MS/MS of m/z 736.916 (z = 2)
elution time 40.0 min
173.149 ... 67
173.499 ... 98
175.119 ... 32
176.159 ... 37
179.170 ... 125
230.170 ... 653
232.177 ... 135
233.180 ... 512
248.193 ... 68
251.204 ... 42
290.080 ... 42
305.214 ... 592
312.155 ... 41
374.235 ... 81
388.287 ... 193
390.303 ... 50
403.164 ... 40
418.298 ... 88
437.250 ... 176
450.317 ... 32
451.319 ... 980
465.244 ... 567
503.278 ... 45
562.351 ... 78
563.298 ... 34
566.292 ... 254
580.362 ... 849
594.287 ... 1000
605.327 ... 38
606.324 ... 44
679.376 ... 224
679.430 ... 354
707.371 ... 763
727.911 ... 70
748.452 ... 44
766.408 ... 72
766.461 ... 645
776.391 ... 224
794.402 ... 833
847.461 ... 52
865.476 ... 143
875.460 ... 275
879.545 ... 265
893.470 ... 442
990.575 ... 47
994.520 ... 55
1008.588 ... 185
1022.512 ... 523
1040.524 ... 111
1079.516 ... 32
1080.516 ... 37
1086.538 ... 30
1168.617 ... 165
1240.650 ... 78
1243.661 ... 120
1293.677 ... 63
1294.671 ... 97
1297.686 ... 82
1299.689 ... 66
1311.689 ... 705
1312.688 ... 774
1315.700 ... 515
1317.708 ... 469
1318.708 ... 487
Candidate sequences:
#1 (+304.21)-C(+57.02)ELSVEK(+304.21), secure, 99%
Share of listed intensity explained: 60%
Bonds covered: 6 of 6
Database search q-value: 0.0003
Taxon: Rattus norvegicus
Observed mass: 1471.817 Da
Order not fixed by the main ion series: none
Annotated peaks:
* 305.214 = tag ion
* 437.250 = a1
* 451.319 = y1
* 465.244 = b1
* 562.351 = y2-H2O
* 566.292 = a2
* 580.362 = y2
* 594.287 = b2
* 679.376 = a3
* 679.430 = y3
* 707.371 = b3
* 727.911 = p-H2O++
* 748.452 = y4-H2O
* 766.408 = a4
* 766.461 = y4
* 776.391 = b4-H2O
* 794.402 = b4
* 865.476 = a5
* 875.460 = b5-H2O
* 879.545 = y5
* 893.470 = b5
* 990.575 = y6-H2O
* 994.520 = a6
* 1008.588 = y6
* 1022.512 = b6

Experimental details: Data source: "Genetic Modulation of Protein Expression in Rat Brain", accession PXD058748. The biological material was derived from Rattus norvegicus. The sample: material: whole brain. Protease for the digest: trypsin. The fragmentation method was HCD, and the measurements were made on Orbitrap Fusion.